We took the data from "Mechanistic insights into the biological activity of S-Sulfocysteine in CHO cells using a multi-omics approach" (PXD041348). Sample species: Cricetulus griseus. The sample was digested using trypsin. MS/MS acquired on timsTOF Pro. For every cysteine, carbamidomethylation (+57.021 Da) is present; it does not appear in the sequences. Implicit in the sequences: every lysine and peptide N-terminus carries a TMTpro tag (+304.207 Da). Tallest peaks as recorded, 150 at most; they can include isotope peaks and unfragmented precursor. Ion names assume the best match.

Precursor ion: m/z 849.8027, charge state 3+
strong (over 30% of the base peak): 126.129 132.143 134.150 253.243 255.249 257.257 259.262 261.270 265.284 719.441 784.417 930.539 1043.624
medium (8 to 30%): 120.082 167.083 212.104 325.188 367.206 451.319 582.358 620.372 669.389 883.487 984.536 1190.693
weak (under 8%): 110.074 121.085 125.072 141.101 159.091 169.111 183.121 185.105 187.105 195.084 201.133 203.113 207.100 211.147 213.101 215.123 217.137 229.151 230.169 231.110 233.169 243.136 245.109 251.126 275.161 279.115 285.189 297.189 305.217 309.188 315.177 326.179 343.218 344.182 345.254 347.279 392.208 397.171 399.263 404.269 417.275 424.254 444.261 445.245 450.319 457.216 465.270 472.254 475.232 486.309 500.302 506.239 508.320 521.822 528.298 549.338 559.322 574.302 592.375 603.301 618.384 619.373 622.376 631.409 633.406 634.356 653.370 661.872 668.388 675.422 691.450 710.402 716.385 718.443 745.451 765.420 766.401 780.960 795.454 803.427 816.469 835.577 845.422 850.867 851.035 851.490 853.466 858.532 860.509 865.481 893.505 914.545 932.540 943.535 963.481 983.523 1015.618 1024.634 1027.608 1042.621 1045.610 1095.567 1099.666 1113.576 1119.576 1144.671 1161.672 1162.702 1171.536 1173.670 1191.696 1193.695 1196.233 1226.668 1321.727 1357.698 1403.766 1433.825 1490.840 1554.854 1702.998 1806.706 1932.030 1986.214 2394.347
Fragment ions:
ion	m/z
y_1+	451.319
y_2+	582.358
y_3+	669.389
y_4+	784.417
y_5+	883.487
y_6+	984.536
y_7+	1113.576
y_8+	1226.668
y_9+	1357.698
b_2+	549.338
b_3+	620.372
b_4+	719.441
b_6+	930.539
b_7+	1043.624
b_8+	1190.693
b_9+	1321.727
y_4-H2O+	766.401
y_5-H2O+	865.481
y_7-H2O+	1095.567
b_8-NH3+	1173.670
a_3+	592.375
a_4+	691.450
a_8+	1162.702
internal-PN	212.104
internal-FM	279.115
internal-PNL	325.188
internal-LET	344.182
internal-VPNL	424.254
internal-PNLF	472.254
internal-NLFM	506.239
imm. F	120.082
reporter ion	126.129
reporter ion	132.143
reporter ion	134.150
imm. F iso1	121.085
b_8+ iso1	1191.696
Peptide call: LMAVPNLFMLETVDSMK, firm, 99%
Modifications: only the fixed ones
Theoretical neutral mass: 2546.3808 Da
Intensity explained: 51%
Neutral mass: 2546.386 Da